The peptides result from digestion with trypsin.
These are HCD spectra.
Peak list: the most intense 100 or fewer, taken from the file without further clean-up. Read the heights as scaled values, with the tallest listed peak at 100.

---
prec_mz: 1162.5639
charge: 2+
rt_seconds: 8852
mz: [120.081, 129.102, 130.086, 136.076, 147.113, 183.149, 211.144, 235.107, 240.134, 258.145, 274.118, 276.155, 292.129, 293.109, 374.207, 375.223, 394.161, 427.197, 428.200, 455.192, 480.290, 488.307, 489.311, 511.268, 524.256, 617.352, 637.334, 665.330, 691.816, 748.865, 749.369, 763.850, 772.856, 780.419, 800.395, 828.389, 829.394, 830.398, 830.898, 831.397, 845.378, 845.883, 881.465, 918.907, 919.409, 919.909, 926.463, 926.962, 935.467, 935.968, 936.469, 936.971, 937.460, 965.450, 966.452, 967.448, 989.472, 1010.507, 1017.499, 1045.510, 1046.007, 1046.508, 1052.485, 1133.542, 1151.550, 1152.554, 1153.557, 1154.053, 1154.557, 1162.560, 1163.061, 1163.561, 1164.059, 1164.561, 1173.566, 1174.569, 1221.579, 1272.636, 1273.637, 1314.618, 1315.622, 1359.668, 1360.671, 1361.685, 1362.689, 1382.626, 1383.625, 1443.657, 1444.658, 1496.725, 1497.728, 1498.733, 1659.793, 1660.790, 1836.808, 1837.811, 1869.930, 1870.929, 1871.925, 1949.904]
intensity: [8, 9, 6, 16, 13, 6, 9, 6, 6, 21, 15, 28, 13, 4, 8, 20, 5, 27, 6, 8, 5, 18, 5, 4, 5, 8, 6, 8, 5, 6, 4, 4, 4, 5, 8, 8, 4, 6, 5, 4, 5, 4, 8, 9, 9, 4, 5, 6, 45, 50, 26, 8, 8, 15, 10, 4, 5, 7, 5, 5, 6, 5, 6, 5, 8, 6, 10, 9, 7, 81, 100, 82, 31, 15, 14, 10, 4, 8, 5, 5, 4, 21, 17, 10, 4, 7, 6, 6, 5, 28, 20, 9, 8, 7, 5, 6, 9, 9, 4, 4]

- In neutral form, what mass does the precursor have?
  It comes to 2323.113 Da, via (m/z − 1.00728) × 2.

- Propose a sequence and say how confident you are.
  FSGYPLYHSVYETYELVEK
Match confidence: 0.99
Other possibilities: none

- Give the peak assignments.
  147.11 = y1, 276.16 = y2, 375.22 = y3, 488.31 = y4, 617.35 = y5, 780.42 = y6, 881.47 = y7, 1010.51 = y8, 1173.57 = y9, 1272.64 = y10, 1359.67 = y11, 1496.73 = y12, 748.87 = y12^2, 1659.79 = y13, 830.40 = y13^2, 1869.93 = y15, 935.47 = y15^2, 1045.51 = y17^2, 235.11 = b2, 292.13 = b3, 455.19 = b4, 665.33 = b6, 828.39 = b7, 965.45 = b8, 1052.49 = b9, 1151.55 = b10, 1314.62 = b11, 1443.66 = b12, 772.86 = b13^2, 1836.81 = b15, 918.91 = b15^2, 1949.90 = b16, 129.10 = y1-18, 130.09 = y1-17, 258.15 = y2-18, 926.46 = y15-18^2, 274.12 = b3-18, 1133.54 = b10-18, 763.85 = b13-18^2, 845.38 = b14-18^2, 427.20 = a4, 637.33 = a6, 800.40 = a7, 937.46 = a8, 1153.56 = precursor-18^2, 1162.56 = precursor^2, 183.15 = int(PL-28), 211.14 = int(PL), 374.21 = int(YPL), 394.16 = int(YET), 511.27 = int(PLYH), 120.08 = immonium F, 136.08 = immonium Y, 428.20 = a4+i, 489.31 = y4+i, 749.37 = y12^2+i, 829.39 = b7+i, 830.90 = y13^2+i, 831.40 = y13^2+2i, 845.88 = b14-18^2+i, 919.41 = b15^2+i, 919.91 = b15^2+2i, 926.96 = y15-18^2+i, 935.97 = y15^2+i, 936.47 = y15^2+2i, 936.97 = y15^2+3i, 966.45 = b8+i, 967.45 = b8+2i, 1046.01 = y17^2+i, 1046.51 = y17^2+2i, 1152.55 = b10+i, 1154.05 = precursor-18^2+i, 1154.56 = precursor-18^2+2i, 1163.06 = precursor^2+i, 1163.56 = precursor^2+2i, 1164.06 = precursor^2+3i, 1174.57 = y9+i, 1273.64 = y10+i, 1315.62 = b11+i, 1360.67 = y11+i, 1361.69 = y11+2i, 1362.69 = y11+3i, 1444.66 = b12+i, 1497.73 = y12+i, 1498.73 = y12+2i, 1660.79 = y13+i, 1837.81 = b15+i, 1870.93 = y15+i, 1871.93 = y15+2i

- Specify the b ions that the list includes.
  b2, b3, b4, b6, b7, b8, b9, b10, b11, b12, b13, b15 and b16.